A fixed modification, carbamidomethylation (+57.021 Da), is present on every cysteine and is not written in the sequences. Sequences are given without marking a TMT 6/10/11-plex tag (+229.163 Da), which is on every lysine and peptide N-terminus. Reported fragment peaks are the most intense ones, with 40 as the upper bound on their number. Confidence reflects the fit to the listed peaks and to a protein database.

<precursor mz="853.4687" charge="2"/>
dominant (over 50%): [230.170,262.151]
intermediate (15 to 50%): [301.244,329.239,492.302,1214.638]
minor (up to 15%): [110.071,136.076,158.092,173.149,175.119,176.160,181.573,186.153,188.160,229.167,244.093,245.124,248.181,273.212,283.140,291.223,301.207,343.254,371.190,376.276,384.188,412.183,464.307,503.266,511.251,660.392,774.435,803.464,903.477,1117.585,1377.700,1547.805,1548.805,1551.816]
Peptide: VYPANEVTLLDSR (0.99)
Mods: only the fixed ones
Formula: C73[13C]4H125N18[15N]O24
Error: -1.2 ppm
Explained intensity: 78%
Bond coverage: 8 of 12
Order not shown by the fragments: V7-D11
Peak labels: immonium Y 136.076; y1-NH3 158.092; y1 175.119; cleaved tag 230.170; int. NE 244.093; y2-NH3 245.124; y2 262.151; int. PAN 283.140; a1 301.244; b1 329.239; int. PANE 412.183; a2 464.307; b2 492.302; int. PANEV 511.251; b4 660.392; b5 774.435; y7 803.464; b6 903.477; y10 1117.585; y11 1214.638; y12 1377.700

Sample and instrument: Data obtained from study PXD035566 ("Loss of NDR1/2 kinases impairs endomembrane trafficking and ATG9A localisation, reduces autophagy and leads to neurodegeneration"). Derived from Mus musculus. The sample: strain: C57BL/6J background; material: hippocampus; time: postnatal day 20; extract: total proteome (phospho-enrichment flow-through), high-pH reversed-phase fraction; tmt mix: 5 control and 5 Ndr1/2 double knockout hippocampi; fraction: high-pH fraction 4. Enzymatic digestion was performed using trypsin. Note that the data were acquired on Orbitrap Eclipse with HCD fragmentation.